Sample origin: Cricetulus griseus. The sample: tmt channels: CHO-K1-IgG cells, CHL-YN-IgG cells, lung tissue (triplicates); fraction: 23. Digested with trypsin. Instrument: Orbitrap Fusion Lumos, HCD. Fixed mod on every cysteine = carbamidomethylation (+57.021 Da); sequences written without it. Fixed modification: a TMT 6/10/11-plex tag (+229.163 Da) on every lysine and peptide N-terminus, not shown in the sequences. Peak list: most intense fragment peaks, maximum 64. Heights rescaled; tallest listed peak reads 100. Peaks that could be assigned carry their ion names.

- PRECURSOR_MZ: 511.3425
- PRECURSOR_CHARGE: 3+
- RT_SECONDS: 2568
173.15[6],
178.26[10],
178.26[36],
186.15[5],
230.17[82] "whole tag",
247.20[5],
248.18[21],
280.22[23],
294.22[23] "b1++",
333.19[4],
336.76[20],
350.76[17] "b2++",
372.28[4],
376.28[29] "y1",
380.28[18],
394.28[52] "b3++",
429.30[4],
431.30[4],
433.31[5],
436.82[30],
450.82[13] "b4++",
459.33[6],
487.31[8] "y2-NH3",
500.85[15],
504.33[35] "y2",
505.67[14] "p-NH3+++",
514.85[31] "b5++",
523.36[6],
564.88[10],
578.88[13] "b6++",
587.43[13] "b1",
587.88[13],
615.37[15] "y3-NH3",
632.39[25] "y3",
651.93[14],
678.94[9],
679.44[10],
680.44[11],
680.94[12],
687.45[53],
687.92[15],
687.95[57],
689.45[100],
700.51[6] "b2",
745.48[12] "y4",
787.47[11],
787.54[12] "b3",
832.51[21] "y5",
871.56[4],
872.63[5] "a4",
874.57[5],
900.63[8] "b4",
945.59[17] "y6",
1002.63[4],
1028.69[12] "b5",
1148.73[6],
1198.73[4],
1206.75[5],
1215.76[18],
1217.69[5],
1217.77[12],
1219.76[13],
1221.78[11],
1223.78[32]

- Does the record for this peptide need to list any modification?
  Negative.

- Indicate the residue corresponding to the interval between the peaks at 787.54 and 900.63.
  The interval measures 113.09 and matches leucine or isoleucine (L/I), residue mass 113.08.

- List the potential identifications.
  KLSLQQK
Estimated confidence: 99%
Also possible: nothing close

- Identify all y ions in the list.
  y1, y2, y3, y4, y5 and y6.

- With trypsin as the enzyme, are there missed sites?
  1 (after K1).